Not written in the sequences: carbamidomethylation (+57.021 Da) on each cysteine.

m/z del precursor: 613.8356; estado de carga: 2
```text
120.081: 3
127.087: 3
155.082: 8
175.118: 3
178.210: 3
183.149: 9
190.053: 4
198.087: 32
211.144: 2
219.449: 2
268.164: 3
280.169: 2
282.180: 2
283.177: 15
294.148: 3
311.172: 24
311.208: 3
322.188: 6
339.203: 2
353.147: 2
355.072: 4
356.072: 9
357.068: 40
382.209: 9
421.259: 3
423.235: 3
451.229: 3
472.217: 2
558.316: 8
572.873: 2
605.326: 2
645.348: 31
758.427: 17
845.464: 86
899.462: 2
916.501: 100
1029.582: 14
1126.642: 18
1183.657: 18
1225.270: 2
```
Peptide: (carb)-GPLASISHVFR 0.85
Theoretical neutral mass: 1225.6568 Da
Mass error: -0.1 ppm
Explained intensity: 77%
Source protein: Dolichyl-diphosphooligosaccharide--protein glycosyltransferase subunit 2 (LOC113496346, A0A7E5VSK8)
Organism: Trichoplusia ni
Precursor neutral mass: 1225.657 Da
Residues whose order the peaks leave open: none
Fragment ions: imm(F) = 120.081, y1 = 175.118, int. PL-CO = 183.149, b2 = 198.087, int. PL = 211.144, int. PLA = 282.180, a3 = 283.177, b3 = 311.172, y2 = 322.188, b4 = 382.209, y3 = 421.259, y7^2 = 423.235, b5-H2O = 451.229, y4 = 558.316, prec-NH3^2 = 605.326, y5 = 645.348, y6 = 758.427, y7 = 845.464, y8 = 916.501, y9 = 1029.582, y10 = 1126.642

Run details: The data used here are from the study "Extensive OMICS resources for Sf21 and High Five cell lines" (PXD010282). Species in the dataset: Spodoptera frugiperda and Trichoplusia ni. The enzyme used for digestion was trypsin. Fragment m/z values are singly charged equivalents where a charge could be assigned, and as recorded otherwise.